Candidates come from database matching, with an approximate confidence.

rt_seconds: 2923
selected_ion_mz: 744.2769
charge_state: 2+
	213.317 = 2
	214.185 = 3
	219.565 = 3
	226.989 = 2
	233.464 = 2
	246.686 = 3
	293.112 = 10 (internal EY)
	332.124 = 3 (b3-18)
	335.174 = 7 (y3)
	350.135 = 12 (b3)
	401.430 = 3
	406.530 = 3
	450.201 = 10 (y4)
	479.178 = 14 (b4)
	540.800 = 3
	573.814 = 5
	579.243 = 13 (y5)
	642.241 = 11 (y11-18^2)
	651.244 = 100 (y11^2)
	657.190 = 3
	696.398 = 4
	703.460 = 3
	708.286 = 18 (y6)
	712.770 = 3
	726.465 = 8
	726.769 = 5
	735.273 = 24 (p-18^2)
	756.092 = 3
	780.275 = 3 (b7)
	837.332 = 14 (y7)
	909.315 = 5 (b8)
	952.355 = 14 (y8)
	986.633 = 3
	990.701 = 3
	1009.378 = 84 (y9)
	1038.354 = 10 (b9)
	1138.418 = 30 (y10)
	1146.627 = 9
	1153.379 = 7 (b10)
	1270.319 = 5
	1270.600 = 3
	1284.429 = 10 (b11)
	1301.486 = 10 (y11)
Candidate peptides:
1) GEYEGDEEEDMGK	high
Modifications: none
Formula: C59H86N14O29S
Calculated monoisotopic mass: 1486.5406 Da
Backbone bonds with an ion: 10 of 12
From protein: Zinc finger CCCH domain-containing protein 4 (ZC3H4, Q9UPT8)
Protein positions: 202-214
Protein's organism: Homo sapiens
Observed mass: 1486.539 Da
Order taken from the database: G1-E2, G12-K13

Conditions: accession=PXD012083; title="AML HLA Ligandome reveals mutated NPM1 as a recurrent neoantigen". The sample originates from Homo sapiens. These are peptides measured without any protease digest. Fragmentation method: CID.